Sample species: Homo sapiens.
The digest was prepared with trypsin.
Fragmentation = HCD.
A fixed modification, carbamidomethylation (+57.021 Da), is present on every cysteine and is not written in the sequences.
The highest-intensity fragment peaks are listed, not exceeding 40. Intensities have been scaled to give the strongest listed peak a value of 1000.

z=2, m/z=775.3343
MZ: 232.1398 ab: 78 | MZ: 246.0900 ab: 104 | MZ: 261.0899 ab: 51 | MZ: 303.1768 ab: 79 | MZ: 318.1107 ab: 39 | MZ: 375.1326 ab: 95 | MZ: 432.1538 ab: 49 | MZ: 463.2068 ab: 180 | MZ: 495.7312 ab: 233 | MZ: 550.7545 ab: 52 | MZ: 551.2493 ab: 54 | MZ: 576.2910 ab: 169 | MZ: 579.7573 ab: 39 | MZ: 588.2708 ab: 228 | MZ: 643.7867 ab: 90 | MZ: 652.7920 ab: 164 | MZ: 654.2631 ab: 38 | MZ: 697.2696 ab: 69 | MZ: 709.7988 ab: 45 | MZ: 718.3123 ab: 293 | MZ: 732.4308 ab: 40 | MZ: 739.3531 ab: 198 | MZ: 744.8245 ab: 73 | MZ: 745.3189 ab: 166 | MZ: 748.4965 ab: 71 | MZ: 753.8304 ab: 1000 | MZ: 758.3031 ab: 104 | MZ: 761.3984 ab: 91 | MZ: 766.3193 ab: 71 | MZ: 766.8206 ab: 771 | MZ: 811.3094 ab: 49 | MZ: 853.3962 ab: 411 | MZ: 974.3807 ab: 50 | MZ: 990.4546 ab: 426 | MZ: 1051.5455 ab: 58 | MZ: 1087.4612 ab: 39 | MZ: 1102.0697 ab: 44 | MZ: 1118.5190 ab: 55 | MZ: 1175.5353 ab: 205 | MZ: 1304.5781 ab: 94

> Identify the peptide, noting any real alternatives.
1. [Carbamyl]-AMEGQHNYLCAGR: 99%

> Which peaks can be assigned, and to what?
mz,ion
766.8206,precursor-17(2+)
990.4546,y8
853.3962,y7
718.3123,y12(2+)
495.7312,y8(2+)
588.2708,y10(2+)
1175.5353,y10
739.3531,y6
463.2068,y4
576.2910,y5
652.7920,y11(2+)
246.0900,b2
375.1326,b3
1304.5781,y11
643.7867,y11-18(2+)
303.1768,y3
232.1398,y2
697.2696,b6
1118.5190,y9
551.2493,y9-17(2+)
261.0899,int. ME
974.3807,b8
432.1538,b4
811.3094,b7
709.7988,y12-17(2+)
318.1107,int. MEG
579.7573,y10-17(2+)
1087.4612,b9

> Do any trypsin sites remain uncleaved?
No, none.

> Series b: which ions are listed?
b2, b3, b4, b6, b7, b8 and b9.

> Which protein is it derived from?
Progesterone receptor (PGR, P06401), residues 594 to 606.